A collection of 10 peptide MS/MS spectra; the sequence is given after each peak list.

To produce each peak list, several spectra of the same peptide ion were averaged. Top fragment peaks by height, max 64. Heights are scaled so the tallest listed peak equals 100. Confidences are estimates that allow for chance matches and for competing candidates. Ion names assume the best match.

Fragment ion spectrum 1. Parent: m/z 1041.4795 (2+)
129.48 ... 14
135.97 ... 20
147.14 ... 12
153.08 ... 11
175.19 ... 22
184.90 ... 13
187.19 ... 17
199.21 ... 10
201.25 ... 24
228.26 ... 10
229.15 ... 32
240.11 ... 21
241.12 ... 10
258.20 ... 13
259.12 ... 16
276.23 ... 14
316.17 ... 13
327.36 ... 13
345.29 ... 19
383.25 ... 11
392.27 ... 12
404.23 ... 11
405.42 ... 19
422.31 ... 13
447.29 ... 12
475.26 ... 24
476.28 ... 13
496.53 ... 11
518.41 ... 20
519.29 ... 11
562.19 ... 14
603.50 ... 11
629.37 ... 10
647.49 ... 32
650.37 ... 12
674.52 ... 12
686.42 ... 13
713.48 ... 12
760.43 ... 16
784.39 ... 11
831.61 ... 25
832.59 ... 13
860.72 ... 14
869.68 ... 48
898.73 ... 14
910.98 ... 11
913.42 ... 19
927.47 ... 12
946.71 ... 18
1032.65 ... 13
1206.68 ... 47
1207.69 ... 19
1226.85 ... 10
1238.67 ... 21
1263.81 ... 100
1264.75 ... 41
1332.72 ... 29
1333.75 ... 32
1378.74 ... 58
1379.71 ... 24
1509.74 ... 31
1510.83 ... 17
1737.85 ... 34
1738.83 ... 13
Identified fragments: 175.19 y1 +R, 276.23 y2 +T, 405.42 y3 +E, 518.41 y4 +L, 647.49 y5 +E, 760.43 y6 +I, 831.61 y7 +A, 946.71 y8 +D, 1206.68 y10 +PY, 1263.81 y11 +G, 1378.74 y12 +D, 1509.74 y13 +M, 1737.85 y15 +PM, 869.68 y15++, 258.20 b3 +GTV, 345.29 b4 +S, 629.37 y5-H2O, 327.36 b4-H2O, 686.42 b7-H2O, 1032.65 prec-H2O++, 832.59 y7 M+1, 1207.69 y10 M+1, 1264.75 y11 M+1, 1379.71 y12 M+1, 1510.83 y13 M+1, 1738.83 y15 M+1
Candidate: GTVSPMMDGPYDAIELETR [99%]

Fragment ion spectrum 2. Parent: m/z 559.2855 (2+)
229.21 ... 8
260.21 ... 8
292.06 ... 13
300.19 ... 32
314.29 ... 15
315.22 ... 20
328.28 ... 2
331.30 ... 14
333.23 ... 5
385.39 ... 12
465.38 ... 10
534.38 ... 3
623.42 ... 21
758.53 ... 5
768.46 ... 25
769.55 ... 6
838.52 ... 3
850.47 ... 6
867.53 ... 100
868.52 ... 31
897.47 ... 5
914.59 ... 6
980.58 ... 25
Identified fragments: 768.46 y7, 867.53 y8 +V, 980.58 y9 +I, 465.38 b4, 623.42 b6 +SA, 914.59 b8 +YQ, 314.29 y3-H2O, 315.22 y3-NH3, 850.47 y8-NH3, 333.23 b3-NH3, 534.38 b5-H2O, 897.47 b8-NH3, 758.53 a7, 769.55 y7 M+1, 868.52 y8 M+1
Candidate: HIVDSAYQGK [99%]

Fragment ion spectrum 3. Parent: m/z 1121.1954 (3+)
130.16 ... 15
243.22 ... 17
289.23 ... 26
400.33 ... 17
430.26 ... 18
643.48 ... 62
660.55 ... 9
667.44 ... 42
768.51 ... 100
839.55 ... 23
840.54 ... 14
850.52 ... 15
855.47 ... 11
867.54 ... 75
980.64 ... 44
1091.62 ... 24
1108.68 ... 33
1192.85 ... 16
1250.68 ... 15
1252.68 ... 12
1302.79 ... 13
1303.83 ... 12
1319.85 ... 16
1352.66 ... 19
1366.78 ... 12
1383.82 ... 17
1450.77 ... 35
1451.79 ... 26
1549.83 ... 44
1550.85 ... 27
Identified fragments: 289.23 y3 +AAK, 667.44 y6 +SYQ, 768.51 y7 +T, 867.54 y8 +V, 980.64 y9 +L, 1108.68 y10 +Q, 1383.82 y12 +QM[Oxidation], 1252.68 y22++, 1450.77 b12, 1549.83 b13 +V, 130.16 y1-NH3, 400.33 y4-NH3, 850.52 y8-NH3, 1091.62 y10-NH3, 1366.78 y12-NH3, 1451.79 b12 M+1, 1550.85 b13 M+1
Candidate: GEFTMEYLEHNVVSQDVQM[Oxidation]QLVTSYQAAK [90%]

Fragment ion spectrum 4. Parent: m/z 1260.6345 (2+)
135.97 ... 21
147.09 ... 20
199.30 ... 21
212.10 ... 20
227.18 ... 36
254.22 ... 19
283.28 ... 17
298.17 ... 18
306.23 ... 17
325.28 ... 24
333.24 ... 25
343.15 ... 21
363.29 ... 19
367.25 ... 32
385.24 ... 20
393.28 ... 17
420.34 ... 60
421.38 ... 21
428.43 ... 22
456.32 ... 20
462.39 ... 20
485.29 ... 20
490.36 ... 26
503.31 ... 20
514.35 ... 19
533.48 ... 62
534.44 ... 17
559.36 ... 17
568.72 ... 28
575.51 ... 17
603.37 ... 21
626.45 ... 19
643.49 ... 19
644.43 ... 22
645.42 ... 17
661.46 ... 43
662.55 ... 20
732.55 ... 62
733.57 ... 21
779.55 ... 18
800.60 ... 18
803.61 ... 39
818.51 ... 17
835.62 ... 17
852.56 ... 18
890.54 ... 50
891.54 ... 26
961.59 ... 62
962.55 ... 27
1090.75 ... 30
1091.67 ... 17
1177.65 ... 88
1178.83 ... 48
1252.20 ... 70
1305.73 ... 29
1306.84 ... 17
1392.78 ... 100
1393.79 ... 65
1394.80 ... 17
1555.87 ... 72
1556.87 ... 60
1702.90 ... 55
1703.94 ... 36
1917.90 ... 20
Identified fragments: 147.09 y1 +K, 333.24 y3 +SV, 420.34 y4 +S, 533.48 y5 +L, 661.46 y6 +Q, 732.55 y7 +A, 803.61 y8 +A, 890.54 y9 +S, 961.59 y10 +A, 1090.75 y11 +E, 1177.65 y12 +S, 1305.73 y13 +Q, 1392.78 y14 +S, 1555.87 y15 +Y, 1702.90 y16 +F, 1917.90 y18 +SQ, 227.18 b2 +IL, 298.17 b3 +A, 385.24 b4 +S, 456.32 b5 +A, 603.37 b6 +F, 818.51 b8 +SQ, 643.49 y6-H2O, 367.25 b4-H2O, 800.60 b8-H2O, 199.30 a2, 428.43 a5, 575.51 a6, 644.43 y6-NH3 or y13-H2O++, 421.38 y4 M+1, 534.44 y5 M+1, 662.55 y6 M+1, 733.57 y7 M+1, 891.54 y9 M+1, 962.55 y10 M+1, 1091.67 y11 M+1, 1178.83 y12 M+1, 1306.84 y13 M+1, 1393.79 y14 M+1, 1556.87 y15 M+1, 1703.94 y16 M+1
Candidate: ILASAFSQFYSQSEASAAQLSSVK [99%]

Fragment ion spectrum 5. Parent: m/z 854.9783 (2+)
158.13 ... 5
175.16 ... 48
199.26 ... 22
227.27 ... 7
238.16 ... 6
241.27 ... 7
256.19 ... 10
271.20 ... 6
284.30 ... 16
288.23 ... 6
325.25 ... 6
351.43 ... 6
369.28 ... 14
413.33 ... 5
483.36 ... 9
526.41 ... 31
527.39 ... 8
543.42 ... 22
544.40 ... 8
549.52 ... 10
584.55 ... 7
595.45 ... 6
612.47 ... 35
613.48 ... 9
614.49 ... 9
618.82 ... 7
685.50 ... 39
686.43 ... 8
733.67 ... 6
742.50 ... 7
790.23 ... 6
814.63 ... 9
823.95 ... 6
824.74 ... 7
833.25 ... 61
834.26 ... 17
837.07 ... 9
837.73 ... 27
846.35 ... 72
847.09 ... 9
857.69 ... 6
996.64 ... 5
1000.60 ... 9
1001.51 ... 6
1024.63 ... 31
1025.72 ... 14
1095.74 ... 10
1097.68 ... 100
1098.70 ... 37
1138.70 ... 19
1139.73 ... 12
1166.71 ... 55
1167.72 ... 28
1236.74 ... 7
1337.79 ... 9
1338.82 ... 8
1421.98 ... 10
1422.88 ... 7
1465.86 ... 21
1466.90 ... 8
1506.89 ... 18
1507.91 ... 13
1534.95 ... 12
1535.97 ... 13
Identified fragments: 175.16 y1 +R, 288.23 y2 +I, 543.42 y5 +PGT, 614.49 y6 +A, 685.50 y7 +A, 814.63 y8 +E, 1000.60 y9 +W, 1097.68 y10 +P, 549.52 y10++, 227.27 b2 +II, 284.30 b3 +G, 612.47 b6 +ATR, 1024.63 b9 +PWE, 1095.74 b10 +A, 1166.71 b11 +A, 1421.98 b14 +PGT, 1534.95 b15 +I, 158.13 y1-NH3, 271.20 y2-NH3, 526.41 y5-NH3, 1236.74 y11-NH3, 1337.79 y12-NH3, 1465.86 y14-NH3, 595.45 b6-NH3, 199.26 a2, 256.19 a3, 584.55 a6, 996.64 a9, 1138.70 a11, 1506.89 a15, 846.35 prec-H2O++, 527.39 y5-NH3 M+1, 544.40 y5 M+1, 613.48 b6 M+1, 686.43 y7 M+1, 1001.51 y9 M+1, 1025.72 b9 M+1, 1098.70 y10 M+1, 1167.72 b11 M+1, 1338.82 y12-NH3 M+1, 1422.88 b14 M+1, 1466.90 y14-NH3 M+1, 1535.97 b15 M+1
Candidate: IIGATRPWEAAPGTIR [99%]

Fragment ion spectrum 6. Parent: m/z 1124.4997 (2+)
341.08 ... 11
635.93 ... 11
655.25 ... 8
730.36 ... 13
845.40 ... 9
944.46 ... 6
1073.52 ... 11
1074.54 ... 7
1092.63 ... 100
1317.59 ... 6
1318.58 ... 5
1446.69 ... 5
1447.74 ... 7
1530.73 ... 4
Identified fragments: 730.36 y6, 845.40 y7 +D, 944.46 y8 +V, 1073.52 y9 +E, 1317.59 y11 +ED, 1446.69 y12 +E, 655.25 b6, 341.08 b3-NH3, 1074.54 y9 M+1, 1318.58 y11 M+1
Candidate: KDNPEAM[Oxidation]EEDEVDEIAEIR [90%]

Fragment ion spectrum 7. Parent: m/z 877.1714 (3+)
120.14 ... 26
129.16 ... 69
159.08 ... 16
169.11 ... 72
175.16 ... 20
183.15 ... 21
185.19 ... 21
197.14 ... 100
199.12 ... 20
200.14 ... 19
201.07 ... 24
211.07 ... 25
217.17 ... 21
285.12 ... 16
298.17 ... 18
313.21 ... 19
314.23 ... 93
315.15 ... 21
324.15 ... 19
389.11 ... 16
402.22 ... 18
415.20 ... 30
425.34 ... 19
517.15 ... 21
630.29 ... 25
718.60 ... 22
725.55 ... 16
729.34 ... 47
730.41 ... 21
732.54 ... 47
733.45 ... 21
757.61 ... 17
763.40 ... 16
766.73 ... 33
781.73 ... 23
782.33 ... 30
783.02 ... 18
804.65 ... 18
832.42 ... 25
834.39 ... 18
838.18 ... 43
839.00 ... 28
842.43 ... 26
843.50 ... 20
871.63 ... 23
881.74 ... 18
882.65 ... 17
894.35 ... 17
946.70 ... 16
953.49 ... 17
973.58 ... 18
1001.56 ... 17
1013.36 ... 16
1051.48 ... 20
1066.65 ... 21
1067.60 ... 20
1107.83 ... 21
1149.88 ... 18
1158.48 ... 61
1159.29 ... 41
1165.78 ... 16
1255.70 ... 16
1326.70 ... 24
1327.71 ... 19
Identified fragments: 217.17 y2 +VV, 314.23 y3 +P, 415.20 y4 +T, 953.49 y9, 1066.65 y10 +L, 1165.78 y11 +V, 894.35 y17++, 402.22 b4, 517.15 b5 +D, 630.29 b6 +L, 729.34 b7 +V, 842.43 b8 +L, 732.54 b14++, 782.33 b15++ +V, 946.70 b18++ +LSK, 1051.48 b20++ +PL, 1158.48 b22++ +LT, 838.18 b24+++ +PV, 199.12 y2-H2O, 183.15 b2-NH3, 730.41 b7 M+1
Candidate: KAMADLVLGN[Deamidated]LEAHVLSKPLLTPVV [99%]

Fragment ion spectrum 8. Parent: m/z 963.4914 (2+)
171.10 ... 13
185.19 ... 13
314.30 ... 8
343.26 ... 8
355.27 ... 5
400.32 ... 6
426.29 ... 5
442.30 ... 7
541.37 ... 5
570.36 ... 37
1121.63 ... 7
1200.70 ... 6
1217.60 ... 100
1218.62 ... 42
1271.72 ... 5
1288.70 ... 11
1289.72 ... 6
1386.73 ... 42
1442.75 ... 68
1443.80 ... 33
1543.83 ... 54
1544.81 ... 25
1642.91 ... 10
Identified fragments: 570.36 y4, 1217.60 y11, 1288.70 y12 +A, 1442.75 y14 +GP, 1543.83 y15 +T, 1642.91 y16 +V, 171.10 b2 +GI, 541.37 b6, 1200.70 y11-NH3, 1271.72 y12-NH3, 355.27 a4, 1218.62 y11 M+1, 1289.72 y12 M+1, 1443.80 y14 M+1, 1544.81 y15 M+1
Candidate: GIIVTGPAPAGSGYDFFTR [90%]

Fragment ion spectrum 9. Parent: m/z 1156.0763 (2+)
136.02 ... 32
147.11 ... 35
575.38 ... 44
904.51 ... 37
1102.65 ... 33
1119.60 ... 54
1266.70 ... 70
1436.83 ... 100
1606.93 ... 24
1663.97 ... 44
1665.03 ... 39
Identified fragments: 147.11 y1 +K, 575.38 y5, 904.51 y8 +TID, 1119.60 y10 +NT, 1266.70 y11 +F, 1436.83 y13 +VA, 1606.93 y15 +GI, 1663.97 y16 +G, 1102.65 y10-NH3, 1665.03 y16 M+1
Candidate: GDAVSAFGGIVAFNTTIDEDLAK [90%]

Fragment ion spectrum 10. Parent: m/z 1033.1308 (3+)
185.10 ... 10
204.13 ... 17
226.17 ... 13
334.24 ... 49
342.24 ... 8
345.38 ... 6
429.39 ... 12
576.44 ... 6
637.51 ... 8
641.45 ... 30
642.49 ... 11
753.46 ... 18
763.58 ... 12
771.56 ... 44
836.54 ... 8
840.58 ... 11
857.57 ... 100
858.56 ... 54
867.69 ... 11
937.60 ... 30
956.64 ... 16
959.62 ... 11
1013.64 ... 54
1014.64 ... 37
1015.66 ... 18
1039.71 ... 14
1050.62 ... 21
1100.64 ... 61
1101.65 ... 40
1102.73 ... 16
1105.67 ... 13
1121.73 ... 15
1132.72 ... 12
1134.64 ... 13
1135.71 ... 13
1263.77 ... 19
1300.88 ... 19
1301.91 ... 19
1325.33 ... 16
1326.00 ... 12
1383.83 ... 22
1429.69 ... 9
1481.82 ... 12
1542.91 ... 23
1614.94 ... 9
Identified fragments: 857.57 y7, 429.39 y7++, 956.64 y8 +V, 1013.64 y9 +G, 1100.64 y10 +S, 1263.77 y11 +Y, 334.24 b2 +FW, 1429.69 b12, 753.46 y6-NH3, 858.56 y7 M+1, 1014.64 y9 M+1, 1101.65 y10 M+1
Candidate: FWEVIC[Carbamidomethyl]GEHGVDSTGC[Carbamidomethyl]YSGVSPQQLER [90%]

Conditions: The material is from Zea mays. Peptide fragmentation: HCD. MS2 resolution: low (0.5 m/z tolerance).